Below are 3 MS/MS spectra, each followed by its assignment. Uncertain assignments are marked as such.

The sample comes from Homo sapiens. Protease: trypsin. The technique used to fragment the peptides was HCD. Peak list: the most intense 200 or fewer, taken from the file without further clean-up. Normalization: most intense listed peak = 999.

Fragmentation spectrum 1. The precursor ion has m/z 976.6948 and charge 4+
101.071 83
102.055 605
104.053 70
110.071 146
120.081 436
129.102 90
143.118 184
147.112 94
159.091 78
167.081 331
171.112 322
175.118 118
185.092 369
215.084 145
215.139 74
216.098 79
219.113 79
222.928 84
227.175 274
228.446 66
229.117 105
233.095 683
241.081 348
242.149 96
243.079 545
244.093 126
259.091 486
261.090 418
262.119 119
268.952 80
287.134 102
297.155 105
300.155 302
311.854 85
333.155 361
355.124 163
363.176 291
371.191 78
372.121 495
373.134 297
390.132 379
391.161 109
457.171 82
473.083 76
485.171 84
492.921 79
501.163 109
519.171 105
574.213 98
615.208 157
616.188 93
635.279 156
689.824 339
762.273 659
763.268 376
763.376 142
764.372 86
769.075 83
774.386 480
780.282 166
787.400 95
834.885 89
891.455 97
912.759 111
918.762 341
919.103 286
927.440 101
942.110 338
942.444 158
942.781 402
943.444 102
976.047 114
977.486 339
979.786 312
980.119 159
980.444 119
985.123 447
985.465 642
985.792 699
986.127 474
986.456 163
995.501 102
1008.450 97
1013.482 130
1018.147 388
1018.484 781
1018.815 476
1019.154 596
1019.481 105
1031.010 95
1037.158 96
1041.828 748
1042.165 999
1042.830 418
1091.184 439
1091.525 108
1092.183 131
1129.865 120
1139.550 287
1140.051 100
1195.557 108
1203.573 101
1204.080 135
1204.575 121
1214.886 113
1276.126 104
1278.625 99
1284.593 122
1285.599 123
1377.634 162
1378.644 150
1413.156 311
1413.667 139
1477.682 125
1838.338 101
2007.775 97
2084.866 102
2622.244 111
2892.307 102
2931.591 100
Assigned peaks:
y1 +R 175.118
y5 635.279
y6 +K 763.376
y8 +NM 1008.450
y11++ +EIQ 689.824
y17++ 1031.010
y20++ +Q[+0.9840]DT 1203.573
y23++ +ANY 1377.634
y23+++ 918.762
y24++ +A 1413.156
y25++ +E 1477.682
y28+++ +FAV 1091.184
b2 +EM 261.090
b3 +E 390.132
b4 +E 519.171
b6 +NF 780.282
b2-H2O 243.079
b3-H2O 372.121
b4-H2O 501.163
b5-H2O 615.208
b5-NH3 616.188
b6-H2O 762.273
a1 102.055
a2 233.095
AVE internal 300.155
NFA internal 333.155
EEN-H2O internal 355.124
EIQ internal 371.191
EEN internal 373.134
ENF internal 391.161
imm. Q 101.071
imm. M 104.053
imm. F 120.081
y23+++ 13C 919.103
y28+++ 13C 1091.525
y20++ 13C 1204.080
y20++ 13C2 1204.575
y24++ 13C 1413.667
Sequence: EMEENFAVEAANYQ[+0.9840]DTIGRLQDEIQNMKEEMAR
Posterior probability: 50%
Other possibilities: EMEENFAVEAAN[+0.9840]YQDTIGRLQDEIQNMKEEMAR (confidence 25%); EMEENFAVEAANYQDTIGRLQ[+0.9840]DEIQNMKEEMAR (confidence 15%)
The site of the modification is ambiguous.

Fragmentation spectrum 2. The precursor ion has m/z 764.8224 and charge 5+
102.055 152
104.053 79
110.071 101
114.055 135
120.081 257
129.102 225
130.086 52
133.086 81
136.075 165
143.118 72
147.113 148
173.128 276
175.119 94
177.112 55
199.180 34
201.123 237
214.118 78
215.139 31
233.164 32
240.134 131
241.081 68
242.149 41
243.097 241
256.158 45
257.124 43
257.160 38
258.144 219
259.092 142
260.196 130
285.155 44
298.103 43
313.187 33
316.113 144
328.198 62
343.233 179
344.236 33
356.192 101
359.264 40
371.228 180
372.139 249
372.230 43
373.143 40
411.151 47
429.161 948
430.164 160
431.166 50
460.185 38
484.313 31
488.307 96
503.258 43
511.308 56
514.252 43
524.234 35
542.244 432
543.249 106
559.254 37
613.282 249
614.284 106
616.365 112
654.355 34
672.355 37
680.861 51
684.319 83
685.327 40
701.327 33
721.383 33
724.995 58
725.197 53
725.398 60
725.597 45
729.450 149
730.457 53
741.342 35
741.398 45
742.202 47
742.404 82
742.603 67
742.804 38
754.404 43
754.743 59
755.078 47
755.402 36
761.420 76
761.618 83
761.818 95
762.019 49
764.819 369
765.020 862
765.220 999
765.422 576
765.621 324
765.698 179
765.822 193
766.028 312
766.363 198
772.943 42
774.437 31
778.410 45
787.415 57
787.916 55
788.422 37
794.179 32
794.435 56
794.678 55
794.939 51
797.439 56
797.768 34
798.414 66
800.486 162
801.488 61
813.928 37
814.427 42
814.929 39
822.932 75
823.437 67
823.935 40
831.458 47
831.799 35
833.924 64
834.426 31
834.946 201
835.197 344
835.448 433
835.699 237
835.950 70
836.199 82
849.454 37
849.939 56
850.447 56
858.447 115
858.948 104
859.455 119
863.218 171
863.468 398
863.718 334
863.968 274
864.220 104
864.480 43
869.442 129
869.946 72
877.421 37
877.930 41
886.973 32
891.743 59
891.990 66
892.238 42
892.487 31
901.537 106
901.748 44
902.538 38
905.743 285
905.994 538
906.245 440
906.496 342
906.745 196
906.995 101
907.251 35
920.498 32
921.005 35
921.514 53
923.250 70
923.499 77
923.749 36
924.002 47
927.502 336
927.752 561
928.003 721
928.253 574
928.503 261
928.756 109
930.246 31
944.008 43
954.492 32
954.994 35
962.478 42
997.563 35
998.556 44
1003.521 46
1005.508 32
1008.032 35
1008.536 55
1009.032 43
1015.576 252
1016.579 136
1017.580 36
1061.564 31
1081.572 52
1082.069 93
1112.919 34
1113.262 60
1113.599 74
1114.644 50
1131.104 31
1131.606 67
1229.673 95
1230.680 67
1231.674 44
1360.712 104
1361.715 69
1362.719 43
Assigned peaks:
y1 +R 175.119
y4 +HAK 511.308
y4++ 256.158
y6 +TE 741.398
y8 +TY 1005.508
y8++ 503.258
y15++ 886.973
y17++ +LE 1008.032
y17+++ 672.355
y18++ +F 1081.572
y18+++ 721.383
y19++ +V 1131.104
y19+++ 754.404
y28+++ 1112.919
y32^5 742.202
b2 +IS 201.123
b3 +G 258.144
b4 +L 371.228
b5 +I 484.313
b3-H2O 240.134
a2 173.128
a4 343.233
precursor-NH3^5 761.420
precursor^5 764.819
imm. E 102.055
imm. H 110.071
imm. F 120.081
imm. Y 136.075
a4 13C 344.236
b4 13C 372.230
y32^5 13C 742.404
y32^5 13C2 742.603
y32^5 13C3 742.804
y19+++ 13C 754.743
y19+++ 13C2 755.078
precursor-NH3^5 13C 761.618
precursor-NH3^5 13C2 761.818
precursor-NH3^5 13C3 762.019
precursor^5 13C 765.020
precursor^5 13C2 765.220
precursor^5 13C3 765.422
y17++ 13C 1008.536
y17++ 13C2 1009.032
y18++ 13C 1082.069
y28+++ 13C 1113.262
y28+++ 13C2 1113.599
y19++ 13C 1131.606
Sequence: ISGLIYEETRGVLKVFLENVIRDAVTYTEHAKR
Posterior probability: 90%
Other possibilities: -

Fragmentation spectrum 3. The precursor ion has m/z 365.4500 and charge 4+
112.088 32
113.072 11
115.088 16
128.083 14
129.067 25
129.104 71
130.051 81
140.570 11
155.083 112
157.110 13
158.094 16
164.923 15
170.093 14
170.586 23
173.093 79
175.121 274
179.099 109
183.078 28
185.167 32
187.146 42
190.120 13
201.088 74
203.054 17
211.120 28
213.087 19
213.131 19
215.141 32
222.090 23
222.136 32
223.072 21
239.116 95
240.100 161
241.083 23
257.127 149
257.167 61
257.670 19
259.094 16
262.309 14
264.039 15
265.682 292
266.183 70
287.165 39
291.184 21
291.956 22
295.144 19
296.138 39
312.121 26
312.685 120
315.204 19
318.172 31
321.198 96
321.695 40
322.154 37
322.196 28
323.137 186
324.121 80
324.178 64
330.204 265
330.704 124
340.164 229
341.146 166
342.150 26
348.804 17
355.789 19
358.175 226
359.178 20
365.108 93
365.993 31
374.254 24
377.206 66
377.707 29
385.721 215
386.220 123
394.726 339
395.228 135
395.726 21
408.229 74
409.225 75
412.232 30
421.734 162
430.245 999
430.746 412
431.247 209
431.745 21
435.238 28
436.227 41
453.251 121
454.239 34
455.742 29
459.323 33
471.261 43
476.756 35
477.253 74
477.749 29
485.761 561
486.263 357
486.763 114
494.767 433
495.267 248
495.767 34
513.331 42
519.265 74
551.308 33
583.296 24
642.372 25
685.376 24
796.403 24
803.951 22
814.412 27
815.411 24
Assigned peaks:
y1 +R 175.121
y3 +KR 459.323
y4++ +A 265.682
y5++ +E 330.204
y6++ +E 394.726
y7++ +A 430.245
y7+++ 287.165
y8++ +E 494.767
y9++ +L 551.308
b2 +QQ 257.127
b3 +T 358.175
b4 +L 471.261
y1-H2O 157.110
y1-NH3 158.094
y4-NH3 513.331
y4-NH3++ 257.167
y5-NH3 642.372
y5-H2O++ 321.198
y5-NH3++ 321.695
y6-H2O++ 385.721
y7-NH3++ 421.734
y8-H2O++ 485.761
b2-H2O 239.116
b2-NH3 240.100
b3-H2O 340.164
b3-NH3 341.146
b4-H2O 453.251
b4-NH3 454.239
EA-CO internal 173.093
EA-H2O internal 183.078
TL-CO internal 187.146
EA internal 201.088
TL internal 215.141
EE-H2O internal 241.083
EE internal 259.094
imm. R-NH3 112.088
y4-NH3++ 13C 257.670
y4++ 13C 266.183
y5-NH3++ 13C 322.196
y5++ 13C 330.704
b3-NH3 13C 342.150
b3 13C 359.178
y6-H2O++ 13C 386.220
y6++ 13C 395.228
y7++ 13C 430.746
y7++ 13C2 431.247
y7++ 13C3 431.745
y8-H2O++ 13C 486.263
y8-H2O++ 13C2 486.763
y8++ 13C 495.267
y8++ 13C2 495.767
Sequence: QQTLEAEEAKRR
Posterior probability: 99%
Other possibilities: -